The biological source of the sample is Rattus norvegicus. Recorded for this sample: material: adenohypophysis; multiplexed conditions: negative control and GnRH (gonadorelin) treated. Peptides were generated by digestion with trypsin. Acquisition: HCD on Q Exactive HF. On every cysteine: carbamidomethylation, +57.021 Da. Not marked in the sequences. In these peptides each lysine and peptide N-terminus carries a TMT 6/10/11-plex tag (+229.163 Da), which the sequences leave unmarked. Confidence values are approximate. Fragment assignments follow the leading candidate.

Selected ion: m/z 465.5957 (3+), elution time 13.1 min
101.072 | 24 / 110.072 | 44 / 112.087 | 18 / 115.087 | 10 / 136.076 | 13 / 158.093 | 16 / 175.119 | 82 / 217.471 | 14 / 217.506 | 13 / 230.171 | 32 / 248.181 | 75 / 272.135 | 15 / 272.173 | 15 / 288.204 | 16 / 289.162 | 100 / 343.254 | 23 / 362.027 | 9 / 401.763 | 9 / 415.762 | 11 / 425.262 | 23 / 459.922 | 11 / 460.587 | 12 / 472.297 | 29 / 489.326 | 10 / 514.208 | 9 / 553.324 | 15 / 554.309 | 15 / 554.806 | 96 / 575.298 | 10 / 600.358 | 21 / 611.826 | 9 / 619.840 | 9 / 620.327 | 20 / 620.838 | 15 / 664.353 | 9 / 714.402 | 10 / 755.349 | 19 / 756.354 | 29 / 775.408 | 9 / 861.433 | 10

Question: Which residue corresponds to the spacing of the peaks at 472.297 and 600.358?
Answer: The gap equals 128.061 and corresponds to glutamine (Q), which has a residue mass of 128.059.

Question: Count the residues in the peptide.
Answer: 9 amino acid residues.

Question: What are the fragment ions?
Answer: {"Q immonium": 101.07, "H immonium": 110.07, "R-NH3 immonium": 112.09, "y1-NH3": 158.09, "y1": 175.12, "tag ion": 230.17, "y2": 288.20, "b1": 343.25, "y3": 425.26, "precursor-NH3^3": 459.92, "b2": 472.30, "y4": 553.32, "b3": 600.36, "y5-NH3": 664.35, "b4": 714.40}

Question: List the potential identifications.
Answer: LEQNQQHLR
Reliability: 0.99